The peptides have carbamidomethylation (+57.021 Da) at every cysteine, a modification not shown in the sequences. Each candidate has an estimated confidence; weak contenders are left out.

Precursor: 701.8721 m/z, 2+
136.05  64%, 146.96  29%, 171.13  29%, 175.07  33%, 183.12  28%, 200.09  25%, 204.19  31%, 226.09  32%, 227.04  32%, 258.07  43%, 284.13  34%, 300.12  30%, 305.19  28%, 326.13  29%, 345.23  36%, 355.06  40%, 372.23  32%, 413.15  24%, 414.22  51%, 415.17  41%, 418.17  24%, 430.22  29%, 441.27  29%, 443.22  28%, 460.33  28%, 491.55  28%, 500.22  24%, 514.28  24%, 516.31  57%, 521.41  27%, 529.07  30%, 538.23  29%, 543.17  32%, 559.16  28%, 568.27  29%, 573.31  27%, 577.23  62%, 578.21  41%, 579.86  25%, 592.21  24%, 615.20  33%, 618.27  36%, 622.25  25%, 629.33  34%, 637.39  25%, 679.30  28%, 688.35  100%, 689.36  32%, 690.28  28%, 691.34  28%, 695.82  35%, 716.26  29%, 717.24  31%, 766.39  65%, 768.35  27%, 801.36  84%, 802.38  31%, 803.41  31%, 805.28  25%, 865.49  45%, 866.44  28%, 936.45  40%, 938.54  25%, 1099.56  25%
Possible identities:
1. FGVYAVEVYLSR (90%)
Mods: none; Formula: C67H99N15O18; Calculated monoisotopic mass: 1401.7293 Da; Error: +0.3 ppm; Intensity explained: 16%; Cleavages seen: 6 of 11; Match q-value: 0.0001; Protein: Bifunctional riboflavin kinase/FMN adenylyltransferase (Tery_1864, Q114F4); Position in protein: 268-279; Protein's organism: Trichodesmium erythraeum; Precursor neutral mass: 1401.730 Da; Order taken from the database: F1-V3, V8-S11
Marked peaks: {"136.05": "imm(Y)", "175.07": "y1", "538.23": "b5 or y4", "637.39": "y5", "766.39": "y6", "865.49": "y7", "866.44": "y7 isotope", "936.45": "y8", "1099.56": "y9"}

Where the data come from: Species of origin: Trichodesmium erythraeum IMS101. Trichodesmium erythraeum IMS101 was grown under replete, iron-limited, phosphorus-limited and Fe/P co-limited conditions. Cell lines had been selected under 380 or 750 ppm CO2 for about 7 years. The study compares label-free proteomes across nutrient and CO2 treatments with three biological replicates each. Cleaved with trypsin. Acquisition was done on Orbitrap Fusion. MS2 resolution: low (0.5 m/z tolerance).